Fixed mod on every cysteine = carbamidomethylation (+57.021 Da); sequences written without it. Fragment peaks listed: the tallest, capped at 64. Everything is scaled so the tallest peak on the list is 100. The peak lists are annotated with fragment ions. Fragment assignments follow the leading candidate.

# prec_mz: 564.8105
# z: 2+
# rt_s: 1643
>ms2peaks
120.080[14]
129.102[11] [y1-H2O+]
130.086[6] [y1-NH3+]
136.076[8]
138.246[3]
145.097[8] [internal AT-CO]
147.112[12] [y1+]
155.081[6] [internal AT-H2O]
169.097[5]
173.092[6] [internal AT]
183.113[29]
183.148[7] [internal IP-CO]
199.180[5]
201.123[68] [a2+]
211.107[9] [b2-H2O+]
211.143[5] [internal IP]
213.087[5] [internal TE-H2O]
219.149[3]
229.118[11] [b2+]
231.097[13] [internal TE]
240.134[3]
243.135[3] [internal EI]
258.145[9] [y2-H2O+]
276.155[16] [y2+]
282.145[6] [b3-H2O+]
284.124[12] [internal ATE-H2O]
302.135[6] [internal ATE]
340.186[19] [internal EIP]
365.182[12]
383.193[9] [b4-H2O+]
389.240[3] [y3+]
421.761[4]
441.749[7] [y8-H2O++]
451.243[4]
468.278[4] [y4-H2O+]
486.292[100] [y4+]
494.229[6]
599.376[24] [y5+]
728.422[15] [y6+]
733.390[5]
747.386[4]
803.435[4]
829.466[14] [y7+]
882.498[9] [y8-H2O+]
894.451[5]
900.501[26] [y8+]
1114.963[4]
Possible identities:
#1 EVATEIPLEK (0.99)
Modifications: none; Mass error: -0.8 ppm; Explained intensity: 79%; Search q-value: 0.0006; Measured neutral mass: 1127.606 Da; Order taken from the database: E1-V2

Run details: enzyme=trypsin. Spectra from Q Exactive HF, fragmentation method HCD.